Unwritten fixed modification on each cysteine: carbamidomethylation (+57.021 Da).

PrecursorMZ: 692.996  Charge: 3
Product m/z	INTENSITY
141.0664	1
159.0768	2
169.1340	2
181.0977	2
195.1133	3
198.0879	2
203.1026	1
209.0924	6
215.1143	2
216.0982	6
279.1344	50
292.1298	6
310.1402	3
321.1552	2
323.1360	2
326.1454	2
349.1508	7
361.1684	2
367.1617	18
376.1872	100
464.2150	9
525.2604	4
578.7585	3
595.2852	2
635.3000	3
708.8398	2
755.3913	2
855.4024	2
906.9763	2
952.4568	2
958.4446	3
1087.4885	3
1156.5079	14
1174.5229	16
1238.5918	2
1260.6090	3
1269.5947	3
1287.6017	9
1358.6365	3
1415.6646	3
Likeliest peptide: [-17.0265]-QPTGPPPYHESLAGASQPPY - very strong, 99%
Mods: cyclisation to pyroglutamate on the N-terminus
Molecular formula: C95H133N23O30
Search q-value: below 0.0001
Species: Mus musculus
Order taken from the database: Q1-P2, P6-H9, A15-Q17, P19-Y20
Peak labels: [(141.0664, "internal TG-H2O"), (159.0768, "internal TG"), (181.0977, "a2+"), (195.1133, "internal PP"), (198.0879, "internal SQ-H2O"), (209.0924, "b2+"), (216.0982, "internal SQ"), (279.1344, "y2+"), (292.1298, "b3-H2O+"), (310.1402, "b3+"), (349.1508, "b4-H2O+"), (367.1617, "b4+"), (376.1872, "y3+"), (464.2150, "b5+"), (578.7585, "b11-H2O++"), (635.3000, "b12-H2O++"), (958.4446, "b9+"), (1087.4885, "b10+"), (1156.5079, "b11-H2O+"), (1174.5229, "b11+"), (1238.5918, "y12-H2O+"), (1269.5947, "b12-H2O+"), (1287.6017, "b12+"), (1358.6365, "b13+"), (1415.6646, "b14+")]

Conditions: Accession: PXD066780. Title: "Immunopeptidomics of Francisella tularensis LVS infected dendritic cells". The study identifies MHC class II peptides from Francisella tularensis presented by mouse bone marrow-derived dendritic cells infected with the LVS strain or its dsbA deletion mutant, with lipopolysaccharide-stimulated uninfected cells as controls. It also compares the proteomes of in vitro cultured LVS and LVS dsbA mutant bacteria by label-free quantitation. There was no protease digestion in this experiment. Run on Q Exactive.